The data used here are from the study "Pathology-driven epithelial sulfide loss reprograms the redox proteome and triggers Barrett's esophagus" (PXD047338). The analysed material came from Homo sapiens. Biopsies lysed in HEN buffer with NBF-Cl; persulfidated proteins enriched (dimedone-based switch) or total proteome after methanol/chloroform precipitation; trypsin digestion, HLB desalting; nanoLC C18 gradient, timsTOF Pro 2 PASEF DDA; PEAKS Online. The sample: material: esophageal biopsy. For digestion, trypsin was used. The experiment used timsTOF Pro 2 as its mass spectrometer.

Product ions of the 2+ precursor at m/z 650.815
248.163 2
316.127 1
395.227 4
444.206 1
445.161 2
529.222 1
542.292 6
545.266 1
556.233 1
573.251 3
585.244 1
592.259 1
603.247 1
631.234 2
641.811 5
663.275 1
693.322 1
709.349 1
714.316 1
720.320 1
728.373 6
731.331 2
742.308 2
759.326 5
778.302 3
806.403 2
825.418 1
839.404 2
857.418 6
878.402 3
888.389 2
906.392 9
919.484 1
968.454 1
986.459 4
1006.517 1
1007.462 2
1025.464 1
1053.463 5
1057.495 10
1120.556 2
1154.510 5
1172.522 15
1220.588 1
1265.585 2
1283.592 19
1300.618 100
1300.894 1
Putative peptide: KDAEEWFFTK (confidence 99%)
PTMs: none | Calculated monoisotopic mass: 1299.6136 Da | Bonds covered: 9 of 9 | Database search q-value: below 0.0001 | Residues the ladder does not order: none
Peak identities:
- p, 1300.618
- y9, 1172.522
- y8, 1057.495
- b7, 906.392
- y6, 857.418
- y5, 728.373
- y4, 542.292
- b6, 759.326
- b9, 1154.510
- b8, 1053.463
- p-18(2+), 641.811
- y3, 395.227
- y7, 986.459
- b5, 573.251
- a7, 878.402
- b6-17, 742.308
- b7-18, 888.389
- a6, 731.331
- y2, 248.163
- y6-18, 839.404
- a8, 1025.464
- y7-18, 968.454
- b4, 444.206